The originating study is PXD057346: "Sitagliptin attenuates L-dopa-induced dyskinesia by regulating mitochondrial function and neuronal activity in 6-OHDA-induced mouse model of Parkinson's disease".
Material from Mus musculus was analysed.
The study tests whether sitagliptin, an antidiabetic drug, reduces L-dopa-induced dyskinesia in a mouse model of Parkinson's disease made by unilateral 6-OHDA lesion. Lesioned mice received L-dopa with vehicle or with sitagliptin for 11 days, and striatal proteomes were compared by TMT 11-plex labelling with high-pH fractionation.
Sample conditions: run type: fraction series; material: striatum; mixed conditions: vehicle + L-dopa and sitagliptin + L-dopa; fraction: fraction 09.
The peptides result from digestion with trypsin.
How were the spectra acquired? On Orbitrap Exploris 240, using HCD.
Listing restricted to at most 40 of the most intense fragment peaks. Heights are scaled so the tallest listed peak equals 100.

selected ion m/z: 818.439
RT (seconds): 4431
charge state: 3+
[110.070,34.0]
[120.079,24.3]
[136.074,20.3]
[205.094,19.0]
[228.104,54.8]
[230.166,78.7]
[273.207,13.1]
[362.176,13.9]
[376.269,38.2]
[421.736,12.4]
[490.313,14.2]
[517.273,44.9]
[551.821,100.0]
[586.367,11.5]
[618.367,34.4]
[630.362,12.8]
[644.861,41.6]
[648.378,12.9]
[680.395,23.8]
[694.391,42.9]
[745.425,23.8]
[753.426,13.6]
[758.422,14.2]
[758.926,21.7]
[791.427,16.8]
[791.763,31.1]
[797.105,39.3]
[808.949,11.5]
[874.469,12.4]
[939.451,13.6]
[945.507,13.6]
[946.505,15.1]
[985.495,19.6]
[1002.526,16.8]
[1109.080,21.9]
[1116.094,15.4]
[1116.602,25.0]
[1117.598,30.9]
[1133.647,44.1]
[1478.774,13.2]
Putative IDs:
#1 [+229.1629]-ATDLK[+229.1629]DWVQETM[+15.9949]AK[+229.1629]N [0.99]
Modified residues: a TMT 6/10/11-plex tag on the N-terminus, a TMT 6/10/11-plex tag on K5, oxidation on M12 and a TMT 6/10/11-plex tag on K14 | Formula: C99[13C]12H180N23[15N]3O33S | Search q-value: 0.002 | Species: Mus musculus | Precursor neutral mass: 2452.295 Da | Stretches of unproven order: A1-D3, K5-D6, E10-A13, K14-N15
Fragment assignments: 551.821: b6++, 230.166: cleaved tag, 517.273: b3, 694.391: b8++, 644.861: b7++, 797.105: precursor-CH4SO+++, 745.425: y5-CH4SO, 758.926: b9++ 13C, 1002.526: y7-CH4SO, 791.427: y5-H2O, 490.313: y2, 758.422: b9++, 273.207: a1, 630.362: b4, 874.469: y6-CH4SO, 586.367: internal DLK[+229.1629]